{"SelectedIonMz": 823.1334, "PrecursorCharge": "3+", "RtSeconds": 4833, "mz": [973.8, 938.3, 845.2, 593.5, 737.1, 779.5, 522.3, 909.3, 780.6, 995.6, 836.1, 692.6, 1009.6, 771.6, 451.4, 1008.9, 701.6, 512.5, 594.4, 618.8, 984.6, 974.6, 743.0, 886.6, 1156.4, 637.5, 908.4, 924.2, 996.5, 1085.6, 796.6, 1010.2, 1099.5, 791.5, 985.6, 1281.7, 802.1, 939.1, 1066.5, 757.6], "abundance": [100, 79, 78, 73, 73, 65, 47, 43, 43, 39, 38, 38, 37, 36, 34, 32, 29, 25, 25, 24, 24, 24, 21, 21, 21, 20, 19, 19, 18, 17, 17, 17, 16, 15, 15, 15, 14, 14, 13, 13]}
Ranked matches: {"(tmtpro)-LIILEHYSQASEWAAK(tmtpro)": "99%"}
Theoretical neutral mass: 2466.3768 Da | Mass error: +0.6 ppm | Explained intensity: 72% | Bonds covered: 12 of 15 | Protein: Glucosamine-6-phosphate deaminase 1 (GNPDA1, P46926) | Location: 3-18
Peak assignments: b14++ = 973.8; b13++ = 938.3; b12++ = 845.2; y3 = 593.5; b10++ = 737.1; y4 = 779.5; y2 = 522.3; y6 = 995.6; b12-H2O++ = 836.1; b9-H2O++ = 692.6; b11-H2O++ = 771.6; y1 = 451.4; b15++ = 1008.9; b9++ = 701.6; b6++ = 512.5; y3 M+1 = 594.4; b5 = 886.6; b8++ = 637.5; y5 = 908.4; y6 M+1 = 996.5; y11++ = 791.5; y9 = 1281.7; y7 = 1066.5; b4 = 757.6

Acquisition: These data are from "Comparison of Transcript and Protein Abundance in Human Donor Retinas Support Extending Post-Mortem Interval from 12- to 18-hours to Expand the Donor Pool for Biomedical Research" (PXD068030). Derived from Homo sapiens. Recorded for this sample: material: retina (macular punch inferior to fovea); mixed in multiplex: post-mortem interval 12 h and 18 h, 7 donors; fraction: high pH fraction 33% acetonitrile. enzyme=trypsin. MS instrument: Orbitrap Eclipse | fragmentation: CID. Fragment m/z values are accurate only to about 0.5.